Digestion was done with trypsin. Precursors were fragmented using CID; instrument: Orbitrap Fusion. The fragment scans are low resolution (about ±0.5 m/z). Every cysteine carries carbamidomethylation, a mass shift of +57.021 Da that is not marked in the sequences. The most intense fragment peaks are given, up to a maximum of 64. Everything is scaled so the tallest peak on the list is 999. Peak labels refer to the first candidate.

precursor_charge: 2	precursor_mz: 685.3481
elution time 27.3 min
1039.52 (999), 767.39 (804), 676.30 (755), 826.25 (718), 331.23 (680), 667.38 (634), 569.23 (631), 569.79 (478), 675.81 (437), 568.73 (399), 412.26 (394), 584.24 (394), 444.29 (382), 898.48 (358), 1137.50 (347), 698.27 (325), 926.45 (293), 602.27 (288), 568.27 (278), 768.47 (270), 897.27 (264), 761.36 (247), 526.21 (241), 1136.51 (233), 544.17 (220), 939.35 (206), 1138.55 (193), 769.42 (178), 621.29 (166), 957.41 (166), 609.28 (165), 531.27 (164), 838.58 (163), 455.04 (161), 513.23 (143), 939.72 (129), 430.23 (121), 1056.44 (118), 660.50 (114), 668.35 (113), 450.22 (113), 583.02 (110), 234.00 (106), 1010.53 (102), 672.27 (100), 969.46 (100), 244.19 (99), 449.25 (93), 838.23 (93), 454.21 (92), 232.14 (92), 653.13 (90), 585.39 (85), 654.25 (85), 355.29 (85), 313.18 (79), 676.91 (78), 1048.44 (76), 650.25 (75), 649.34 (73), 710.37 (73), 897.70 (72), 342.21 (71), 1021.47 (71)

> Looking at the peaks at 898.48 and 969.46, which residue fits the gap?
The spacing comes out at 70.98. That corresponds to alanine (A), residue mass 71.04.

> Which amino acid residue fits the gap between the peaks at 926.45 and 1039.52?
They sit 113.07 apart, and that matches leucine or isoleucine (L/I) (residue mass 113.08).

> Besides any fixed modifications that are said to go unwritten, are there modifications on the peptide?
No.

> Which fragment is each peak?
1039.52: b10 | 676.30: precursor-H2O^2+ | 331.23: y3 | 444.29: y4 | 898.48: y8 | 926.45: b9 | 761.36: y7 | 1136.51: b11 | 609.28: b6 | 1056.44: y10 | 660.50: y6 | 969.46: y9 | 454.21: b5-H2O | 313.18: y3-H2O | 710.37: b7 | 1021.47: b10-H2O

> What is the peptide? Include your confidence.
LAESAHTSEIPSK (confidence 0.99)

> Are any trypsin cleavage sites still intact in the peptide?
Missed cleavages: none.

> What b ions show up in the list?
b6, b7, b9, b10 and b11.